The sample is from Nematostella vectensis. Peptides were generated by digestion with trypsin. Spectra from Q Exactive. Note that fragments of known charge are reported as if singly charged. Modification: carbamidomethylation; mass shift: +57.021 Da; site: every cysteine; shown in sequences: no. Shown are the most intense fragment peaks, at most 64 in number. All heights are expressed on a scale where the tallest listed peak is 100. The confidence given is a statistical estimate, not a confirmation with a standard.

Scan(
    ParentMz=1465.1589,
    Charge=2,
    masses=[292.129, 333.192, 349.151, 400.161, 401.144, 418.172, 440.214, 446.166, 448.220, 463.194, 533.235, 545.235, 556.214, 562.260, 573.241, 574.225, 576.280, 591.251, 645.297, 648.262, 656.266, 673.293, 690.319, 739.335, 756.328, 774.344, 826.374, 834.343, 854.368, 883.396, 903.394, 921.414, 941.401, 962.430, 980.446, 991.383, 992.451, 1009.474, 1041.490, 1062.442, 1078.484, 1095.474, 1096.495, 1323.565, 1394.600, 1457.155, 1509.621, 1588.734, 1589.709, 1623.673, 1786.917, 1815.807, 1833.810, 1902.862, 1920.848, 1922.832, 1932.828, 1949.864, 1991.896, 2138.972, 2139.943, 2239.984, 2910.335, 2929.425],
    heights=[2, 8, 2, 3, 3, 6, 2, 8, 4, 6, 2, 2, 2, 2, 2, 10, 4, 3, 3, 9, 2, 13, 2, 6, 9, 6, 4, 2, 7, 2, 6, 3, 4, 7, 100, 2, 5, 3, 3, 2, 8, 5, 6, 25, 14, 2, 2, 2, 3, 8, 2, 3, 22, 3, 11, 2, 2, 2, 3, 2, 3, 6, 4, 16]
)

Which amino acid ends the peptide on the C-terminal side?
The residue is lysine (K).

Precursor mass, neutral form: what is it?
2928.303 Da, calculated as (m/z − 1.00728) × 2.

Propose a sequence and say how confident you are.
QNGYQVTFASPLGGDAPMDPGSYQDWK, 99%

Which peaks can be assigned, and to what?
- 292.129: int. YQ
- 333.192: y2+
- 349.151: int. GYQ
- 440.214: int. PLGGD
- 446.166: b4-NH3+
- 448.220: y3+
- 463.194: b4+
- 533.235: int. PGSYQ
- 573.241: b5-H2O+
- 574.225: b5-NH3+
- 576.280: y4+
- 591.251: b5+
- 648.262: int. PGSYQD
- 673.293: b6-NH3+
- 690.319: b6+
- 739.335: y5+
- 774.344: b7-NH3+
- 826.374: y6+
- 883.396: y7+
- 921.414: b8-NH3+
- 962.430: y8-H2O+
- 980.446: y8+
- 992.451: b9-NH3+
- 1009.474: b9+
- 1078.484: b10-H2O+
- 1095.474: y9+
- 1096.495: b10+
- 1323.565: y11+
- 1394.600: y12+
- 1509.621: y13+
- 1588.734: b16-H2O+
- 1589.709: b16-NH3+
- 1623.673: y15+
- 1815.807: y17-H2O+
- 1833.810: y17+
- 1920.848: y18+
- 1932.828: b19-NH3+
- 1949.864: b19+
- 1991.896: y19+
- 2138.972: y20+
- 2239.984: y21+